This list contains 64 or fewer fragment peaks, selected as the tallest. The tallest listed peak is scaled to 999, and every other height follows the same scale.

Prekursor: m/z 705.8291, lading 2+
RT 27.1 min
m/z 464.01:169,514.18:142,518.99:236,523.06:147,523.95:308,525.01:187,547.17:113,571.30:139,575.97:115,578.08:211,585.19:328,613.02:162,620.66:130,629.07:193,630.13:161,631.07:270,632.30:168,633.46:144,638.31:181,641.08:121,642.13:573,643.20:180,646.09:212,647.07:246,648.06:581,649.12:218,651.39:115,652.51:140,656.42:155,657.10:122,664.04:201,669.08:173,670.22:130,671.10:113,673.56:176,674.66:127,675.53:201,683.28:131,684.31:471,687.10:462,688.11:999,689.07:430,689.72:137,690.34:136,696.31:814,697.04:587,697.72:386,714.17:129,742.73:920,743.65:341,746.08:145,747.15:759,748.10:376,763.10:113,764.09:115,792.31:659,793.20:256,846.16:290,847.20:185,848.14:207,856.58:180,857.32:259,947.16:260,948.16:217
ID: YGNETVVENTER [90%]
Modified residues: none; Formula: C58H91N17O24; Monoisotopic mass: 1409.6423 Da; Matched intensity: 25%
Peaks accounted for: y4 = 518.99; y5 = 648.06; y6 = 747.15; y7 = 846.16; y8 = 947.16; b4 = 464.01; b6 = 664.04; b7 = 763.10; y5-NH3 = 631.07; b6-H2O = 646.09; b6-NH3 = 647.07; b7-NH3 = 746.08; y5 isotope = 649.12; y6 isotope = 748.10; y7 isotope = 847.20

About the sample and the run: Digest: trypsin. The fragments were produced by CID. Expect fragment mass errors of up to 0.5 m/z.